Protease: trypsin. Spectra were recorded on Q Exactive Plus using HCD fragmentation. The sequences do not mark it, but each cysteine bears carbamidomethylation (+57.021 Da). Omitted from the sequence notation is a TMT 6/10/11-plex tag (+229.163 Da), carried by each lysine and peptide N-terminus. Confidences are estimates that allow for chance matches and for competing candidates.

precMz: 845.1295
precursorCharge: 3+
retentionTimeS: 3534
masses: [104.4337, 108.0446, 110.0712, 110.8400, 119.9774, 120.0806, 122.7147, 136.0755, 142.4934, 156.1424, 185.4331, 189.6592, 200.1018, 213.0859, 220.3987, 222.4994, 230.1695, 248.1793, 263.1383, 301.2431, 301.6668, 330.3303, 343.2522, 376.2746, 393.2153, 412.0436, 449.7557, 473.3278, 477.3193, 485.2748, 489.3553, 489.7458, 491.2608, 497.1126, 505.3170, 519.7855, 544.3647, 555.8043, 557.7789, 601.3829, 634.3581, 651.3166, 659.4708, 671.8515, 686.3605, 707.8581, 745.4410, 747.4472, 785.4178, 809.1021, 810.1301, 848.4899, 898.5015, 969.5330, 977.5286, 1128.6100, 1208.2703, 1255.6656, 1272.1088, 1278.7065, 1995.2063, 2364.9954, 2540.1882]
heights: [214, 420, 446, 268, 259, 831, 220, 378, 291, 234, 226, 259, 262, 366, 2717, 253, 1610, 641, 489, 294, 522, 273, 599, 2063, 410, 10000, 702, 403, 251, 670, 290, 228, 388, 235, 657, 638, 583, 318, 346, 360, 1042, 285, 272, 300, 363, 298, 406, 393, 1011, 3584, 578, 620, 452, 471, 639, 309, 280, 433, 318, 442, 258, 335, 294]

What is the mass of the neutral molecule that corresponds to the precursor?
2532.367 Da, the result of (m/z minus 1.00728) times 3.

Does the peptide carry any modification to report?
No.

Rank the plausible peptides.
TPEEVIASAQSTIETLEEK (0.99)

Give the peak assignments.
230.1695 -> cleaved tag, 376.2746 -> y_1+, 505.3170 -> y_2+, 634.3581 -> y_3+, 686.3605 -> b_4+, 747.4472 -> y_4+, 785.4178 -> b_5+, 848.4899 -> y_5+, 898.5015 -> b_6+, 969.5330 -> b_7+, 977.5286 -> y_6+, 1255.6656 -> b_10+, 1278.7065 -> y_9+

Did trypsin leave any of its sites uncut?
None.